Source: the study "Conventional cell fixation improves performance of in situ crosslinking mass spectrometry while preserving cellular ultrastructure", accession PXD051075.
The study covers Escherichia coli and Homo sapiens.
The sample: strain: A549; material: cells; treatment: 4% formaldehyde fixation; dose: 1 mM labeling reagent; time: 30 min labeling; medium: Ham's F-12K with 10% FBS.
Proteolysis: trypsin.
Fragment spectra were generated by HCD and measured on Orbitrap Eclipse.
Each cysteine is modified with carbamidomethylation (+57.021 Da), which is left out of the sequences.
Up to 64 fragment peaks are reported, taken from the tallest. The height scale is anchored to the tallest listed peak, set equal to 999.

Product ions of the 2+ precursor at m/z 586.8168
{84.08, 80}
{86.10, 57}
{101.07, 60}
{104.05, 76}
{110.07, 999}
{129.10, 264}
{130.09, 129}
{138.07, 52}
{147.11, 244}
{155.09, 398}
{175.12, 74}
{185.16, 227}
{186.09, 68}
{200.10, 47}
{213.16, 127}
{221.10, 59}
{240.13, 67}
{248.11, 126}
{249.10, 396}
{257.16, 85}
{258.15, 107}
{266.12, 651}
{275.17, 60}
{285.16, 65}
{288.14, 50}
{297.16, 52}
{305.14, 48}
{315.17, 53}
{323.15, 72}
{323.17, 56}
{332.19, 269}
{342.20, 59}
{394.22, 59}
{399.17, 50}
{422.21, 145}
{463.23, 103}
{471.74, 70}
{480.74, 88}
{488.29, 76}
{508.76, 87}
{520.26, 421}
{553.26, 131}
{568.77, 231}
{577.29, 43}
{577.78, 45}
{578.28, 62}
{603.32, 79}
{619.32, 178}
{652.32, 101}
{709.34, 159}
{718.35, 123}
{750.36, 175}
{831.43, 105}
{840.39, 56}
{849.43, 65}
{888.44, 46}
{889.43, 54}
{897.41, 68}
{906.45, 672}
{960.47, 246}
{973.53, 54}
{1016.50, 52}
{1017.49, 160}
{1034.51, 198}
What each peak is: 175.12 is y1, 488.29 is y4, 603.32 is y5, 718.35 is y6, 831.43 is y7, 960.47 is y8, 480.74 is y8++, 213.16 is b2, 342.20 is b3, 471.74 is y8-H2O++, 185.16 is a2, 84.08 is imm. K-NH3, 86.10 is imm. L/I, 101.07 is imm. Q
Peptide call: LVEIDN[+0.9840]GKQR
Est. probability: 90%
Mass error: -0.6 ppm; Matched intensity: 16%; Backbone bonds with an ion: 6 of 9; Protein: Prelamin-A/C (LMNA, P02545); Protein positions: 226-235; Species: Homo sapiens; Order not shown by the fragments: L1-V2, G7-Q9